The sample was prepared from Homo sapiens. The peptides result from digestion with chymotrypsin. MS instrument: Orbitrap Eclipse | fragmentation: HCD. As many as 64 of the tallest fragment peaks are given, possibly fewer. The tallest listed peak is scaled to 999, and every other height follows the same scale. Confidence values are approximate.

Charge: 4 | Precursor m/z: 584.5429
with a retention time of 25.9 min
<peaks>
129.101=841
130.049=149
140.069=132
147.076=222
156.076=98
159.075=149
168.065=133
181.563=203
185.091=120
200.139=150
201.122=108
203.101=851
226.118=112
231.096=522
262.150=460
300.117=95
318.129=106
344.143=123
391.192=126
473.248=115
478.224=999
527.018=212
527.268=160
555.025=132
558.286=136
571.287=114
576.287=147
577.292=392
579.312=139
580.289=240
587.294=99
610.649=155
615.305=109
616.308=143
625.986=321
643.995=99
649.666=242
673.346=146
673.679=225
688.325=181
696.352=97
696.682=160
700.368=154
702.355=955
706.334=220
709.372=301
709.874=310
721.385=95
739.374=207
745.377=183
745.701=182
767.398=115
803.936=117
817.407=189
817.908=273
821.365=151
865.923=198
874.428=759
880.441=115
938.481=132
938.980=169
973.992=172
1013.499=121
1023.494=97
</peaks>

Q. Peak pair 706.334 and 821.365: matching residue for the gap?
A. Here the gap is 115.031, a match for aspartate (D) with its residue mass of 115.027.

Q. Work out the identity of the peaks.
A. 159.075 [internal SA], 200.139 [internal AK], 203.101 [a2], 231.096 [b2], 262.150 [y2], 300.117 [b3-H2O], 318.129 [b3], 344.143 [internal DEV], 391.192 [y3], 473.248 [y13³⁺], 478.224 [y4], 527.018 [y20⁴⁺], 527.268 [y20⁴⁺ 13C], 577.292 [y5], 580.289 [p-NH3⁴⁺], 615.305 [y11-H2O²⁺], 625.986 [y17³⁺], 649.666 [y18³⁺], 673.346 [y19³⁺], 673.679 [y19³⁺ 13C], 688.325 [y6-H2O], 700.368 [y13-H2O²⁺], 706.334 [y6], 709.372 [y13²⁺], 709.874 [y13²⁺ 13C], 745.377 [y21³⁺], 817.407 [y15²⁺], 817.908 [y15²⁺ 13C], 821.365 [y7], 865.923 [y16-NH3²⁺], 874.428 [y16²⁺], 938.481 [y17²⁺], 938.980 [y17²⁺ 13C], 973.992 [y18²⁺]

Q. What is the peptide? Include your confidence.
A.
#1 TESAAKNTDAVRAAKDEVSESR 0.99